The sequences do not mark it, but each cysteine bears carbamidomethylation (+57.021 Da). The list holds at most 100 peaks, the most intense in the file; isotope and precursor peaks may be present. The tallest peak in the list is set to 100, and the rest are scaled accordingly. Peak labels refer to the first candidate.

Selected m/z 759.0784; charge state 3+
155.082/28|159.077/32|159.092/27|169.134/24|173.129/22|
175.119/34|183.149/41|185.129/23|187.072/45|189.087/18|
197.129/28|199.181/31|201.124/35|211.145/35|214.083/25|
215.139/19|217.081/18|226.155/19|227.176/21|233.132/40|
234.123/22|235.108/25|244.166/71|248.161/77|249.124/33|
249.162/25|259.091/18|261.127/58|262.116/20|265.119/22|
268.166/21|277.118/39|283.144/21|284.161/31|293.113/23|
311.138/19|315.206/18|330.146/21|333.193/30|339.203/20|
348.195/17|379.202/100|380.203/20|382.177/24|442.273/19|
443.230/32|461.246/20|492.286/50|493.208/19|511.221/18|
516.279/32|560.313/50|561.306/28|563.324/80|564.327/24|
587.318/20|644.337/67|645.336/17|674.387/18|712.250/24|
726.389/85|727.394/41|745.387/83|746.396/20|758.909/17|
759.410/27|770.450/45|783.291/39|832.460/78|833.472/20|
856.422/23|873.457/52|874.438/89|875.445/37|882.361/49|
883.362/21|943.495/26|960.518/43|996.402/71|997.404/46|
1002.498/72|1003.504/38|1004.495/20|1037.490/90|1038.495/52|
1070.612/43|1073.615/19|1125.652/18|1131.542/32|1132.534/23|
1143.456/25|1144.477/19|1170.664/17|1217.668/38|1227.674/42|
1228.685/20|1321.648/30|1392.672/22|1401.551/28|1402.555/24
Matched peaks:
1037.49  y11
874.44  y10
745.39  y9
244.17  y2
644.34  y8
261.13  b2
1038.50  y11 isotope
560.31  b5
770.45  b7
233.13  a2
875.45  y10 isotope
516.28  y6
443.23  b4-H2O
284.16  b3-CH4SO
1321.65  y15
197.13  b2-CH4SO
856.42  y10-H2O
1392.67  y16
330.15  b3-H2O
587.32  y7
746.40  y9 isotope
461.25  b4
226.16  y2-H2O
1125.65  b12
315.21  y3
645.34  y8 isotope
Proposed sequence: M(ox)LSIVPLLAGGGLYETGAGGSAPK [99%]
Modified residues: oxidation on M1 | Calculated monoisotopic mass: 2274.1930 Da | Precursor error: +9.0 ppm | Observed mass: 2274.213 Da | Residues the ladder does not order: M1-L2, S3-I4, P6-L7, G19-S21, P23-K24

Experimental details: Enzymatic digestion was performed using trypsin. Acquired on Q Exactive.